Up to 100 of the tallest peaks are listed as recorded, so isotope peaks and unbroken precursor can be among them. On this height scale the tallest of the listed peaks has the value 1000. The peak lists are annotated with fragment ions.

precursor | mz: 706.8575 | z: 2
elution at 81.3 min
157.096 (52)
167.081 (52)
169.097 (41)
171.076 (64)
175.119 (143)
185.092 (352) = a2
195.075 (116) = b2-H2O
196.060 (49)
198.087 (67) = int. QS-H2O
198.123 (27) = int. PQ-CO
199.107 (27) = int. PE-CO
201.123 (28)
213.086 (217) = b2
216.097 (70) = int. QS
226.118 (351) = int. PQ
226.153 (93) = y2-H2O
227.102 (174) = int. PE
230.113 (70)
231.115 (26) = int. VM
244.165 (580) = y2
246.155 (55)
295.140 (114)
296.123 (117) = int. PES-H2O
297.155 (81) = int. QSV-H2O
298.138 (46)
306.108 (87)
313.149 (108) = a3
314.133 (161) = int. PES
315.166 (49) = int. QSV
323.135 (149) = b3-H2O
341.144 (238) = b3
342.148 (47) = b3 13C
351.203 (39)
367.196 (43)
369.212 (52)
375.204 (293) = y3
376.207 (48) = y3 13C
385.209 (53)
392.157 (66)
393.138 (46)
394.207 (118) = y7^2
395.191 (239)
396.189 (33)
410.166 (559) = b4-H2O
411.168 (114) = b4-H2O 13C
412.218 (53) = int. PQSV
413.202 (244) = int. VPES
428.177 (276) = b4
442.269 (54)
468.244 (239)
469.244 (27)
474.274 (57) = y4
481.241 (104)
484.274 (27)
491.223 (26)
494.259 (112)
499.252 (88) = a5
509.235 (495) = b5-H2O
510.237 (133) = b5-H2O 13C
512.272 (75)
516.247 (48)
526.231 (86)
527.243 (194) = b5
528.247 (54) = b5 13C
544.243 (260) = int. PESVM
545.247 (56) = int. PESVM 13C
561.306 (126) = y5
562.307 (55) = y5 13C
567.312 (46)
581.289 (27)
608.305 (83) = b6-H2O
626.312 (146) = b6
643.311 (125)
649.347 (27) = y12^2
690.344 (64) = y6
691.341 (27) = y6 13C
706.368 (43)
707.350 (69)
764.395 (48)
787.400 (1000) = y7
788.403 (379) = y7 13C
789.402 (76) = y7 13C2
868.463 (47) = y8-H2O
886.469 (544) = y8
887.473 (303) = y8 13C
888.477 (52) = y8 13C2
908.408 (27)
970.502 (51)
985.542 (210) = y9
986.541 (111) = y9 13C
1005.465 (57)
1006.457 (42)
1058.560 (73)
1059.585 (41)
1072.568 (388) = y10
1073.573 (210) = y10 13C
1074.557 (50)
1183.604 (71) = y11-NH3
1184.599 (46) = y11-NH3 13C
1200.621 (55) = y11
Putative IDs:
1. DPQSVVPESVMPK, 99%
Elemental formula: C61H101N15O21S | Monoisotopic mass: 1411.7017 Da | Error: -0.9 ppm | Cleavages seen: 11 of 12 | Protein match: Cytochrome c oxidase, cbb3-type, subunit II (ccoO-1, Q5LMN8) | Position in protein: 130-142 | Order not fixed by the main ion series: P12-K13

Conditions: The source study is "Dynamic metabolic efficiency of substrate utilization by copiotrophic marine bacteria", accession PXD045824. Species in the dataset: Alteromonas macleodii and Ruegeria pomeroyi DSS-3. Recorded for this sample: strain: DSS-3; material: cells; medium: acetate. Proteins were proteolysed with trypsin. The experiment used Orbitrap Fusion as its mass spectrometer.